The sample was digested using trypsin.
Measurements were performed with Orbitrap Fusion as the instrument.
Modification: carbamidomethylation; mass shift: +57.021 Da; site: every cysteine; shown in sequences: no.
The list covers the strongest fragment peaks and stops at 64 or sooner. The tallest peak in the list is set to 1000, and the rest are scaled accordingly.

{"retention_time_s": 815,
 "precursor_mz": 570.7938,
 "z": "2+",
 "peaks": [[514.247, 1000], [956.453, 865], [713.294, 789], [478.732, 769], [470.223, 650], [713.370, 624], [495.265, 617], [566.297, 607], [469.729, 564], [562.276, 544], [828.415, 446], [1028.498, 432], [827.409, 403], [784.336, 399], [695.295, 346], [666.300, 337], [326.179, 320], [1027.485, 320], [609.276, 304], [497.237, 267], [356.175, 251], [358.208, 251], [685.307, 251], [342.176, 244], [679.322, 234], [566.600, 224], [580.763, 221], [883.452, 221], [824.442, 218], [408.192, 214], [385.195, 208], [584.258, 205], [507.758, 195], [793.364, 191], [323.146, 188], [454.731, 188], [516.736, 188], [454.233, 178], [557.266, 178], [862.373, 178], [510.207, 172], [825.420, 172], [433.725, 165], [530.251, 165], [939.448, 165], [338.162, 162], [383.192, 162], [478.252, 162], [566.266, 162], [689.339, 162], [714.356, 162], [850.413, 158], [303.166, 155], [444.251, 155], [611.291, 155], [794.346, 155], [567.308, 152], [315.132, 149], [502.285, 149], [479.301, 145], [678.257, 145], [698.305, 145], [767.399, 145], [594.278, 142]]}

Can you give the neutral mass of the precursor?
Result 1139.573 Da; calc: (m/z − 1.00728) × 2.

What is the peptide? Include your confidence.
IAENFAHNPK
Estimated confidence: 0.99
Alternatives: -

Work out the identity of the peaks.
358.208 y3
495.265 y4
566.297 y5
713.370 y6
827.409 y7
956.453 y8
478.732 y8²⁺
1027.485 y9
514.247 y9²⁺
469.729 y8-H2O²⁺
470.223 y8-NH3²⁺
557.266 b5-H2O
383.192 b7-H2O²⁺
562.276 precursor-NH3²⁺
323.146 int(AHN)

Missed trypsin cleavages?
Missed sites: 0.

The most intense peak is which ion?
The annotation at m/z 514.247 is y9²⁺, which stands for the last 9 residues (AENFAHNPK), charge 2+.

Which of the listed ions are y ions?
y3, y4, y5, y6, y7, y8 and y9.